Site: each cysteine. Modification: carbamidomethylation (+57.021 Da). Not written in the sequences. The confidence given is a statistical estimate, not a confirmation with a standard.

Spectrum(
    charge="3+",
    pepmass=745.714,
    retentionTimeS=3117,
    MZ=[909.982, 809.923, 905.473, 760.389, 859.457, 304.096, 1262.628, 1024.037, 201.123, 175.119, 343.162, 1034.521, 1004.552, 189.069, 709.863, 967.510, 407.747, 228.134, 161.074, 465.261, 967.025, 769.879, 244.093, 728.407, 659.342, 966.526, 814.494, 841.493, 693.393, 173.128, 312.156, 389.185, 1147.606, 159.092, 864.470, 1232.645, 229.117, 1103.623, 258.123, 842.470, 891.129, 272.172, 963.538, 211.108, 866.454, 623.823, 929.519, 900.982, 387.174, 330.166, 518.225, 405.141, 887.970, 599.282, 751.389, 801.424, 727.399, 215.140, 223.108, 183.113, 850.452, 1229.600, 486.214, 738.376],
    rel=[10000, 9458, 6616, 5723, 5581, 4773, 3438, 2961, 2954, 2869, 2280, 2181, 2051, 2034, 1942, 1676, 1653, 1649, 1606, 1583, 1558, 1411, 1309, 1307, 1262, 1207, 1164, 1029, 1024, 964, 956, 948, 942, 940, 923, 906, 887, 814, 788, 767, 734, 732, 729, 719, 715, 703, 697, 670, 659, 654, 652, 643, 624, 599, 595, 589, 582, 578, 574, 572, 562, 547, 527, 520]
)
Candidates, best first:
#1 GMDITVVTTATTDDEGRALLR | 99%
Modified residues: none
Chemical formula: C92H159N27O35S
Theoretical neutral mass: 2234.1213 Da
Explained intensity: 62%
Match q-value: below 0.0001
Source protein: Large ribosomal subunit protein uL5 (rplE, Q0RRQ9)
Position in protein: 165-185
Species: Frankia alni
Order not shown by the fragments: G1-M2, T11-D13, E15-L20
Identified fragments: a2 (161.07), int TV-CO (173.13), y1 (175.12), int TV-H2O (183.11), b2 (189.07), int TV (201.12), int IT (215.14), int DI (229.12), b3 (304.10), int DIT-H2O (312.16), int DIT (330.17), y7++ (407.75), y8++ (465.26), b5 (518.23), b6-H2O (599.28), y11++ (623.82), y12++ (659.34), y13++ (709.86), y14-H2O++ (751.39), y14++ (760.39), y15++ (809.92), y7 (814.49), y16-H2O++ (850.45), y16++ (859.46), y17-H2O++ (900.98), y17++ (909.98), y8 (929.52), y18++ (966.53), y18++ isotope (967.03), y19++ (1024.04), y11-NH3 (1229.60)
Another precursor seems to contribute: VQDLEPDELLYR (2+, m/z 745.39): b2 (228.13), b3 (343.16), y5 (693.39), y7 (905.47), y8 (1034.52), y9 (1147.61), y10 (1262.63)

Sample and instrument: Taxon: Frankia alni ACN14a. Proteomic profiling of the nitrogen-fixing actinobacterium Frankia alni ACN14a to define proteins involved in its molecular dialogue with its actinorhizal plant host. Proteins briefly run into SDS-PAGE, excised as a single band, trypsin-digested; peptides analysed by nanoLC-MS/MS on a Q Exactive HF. Sample conditions: strain: ACN14a. Peptides were generated by digestion with trypsin.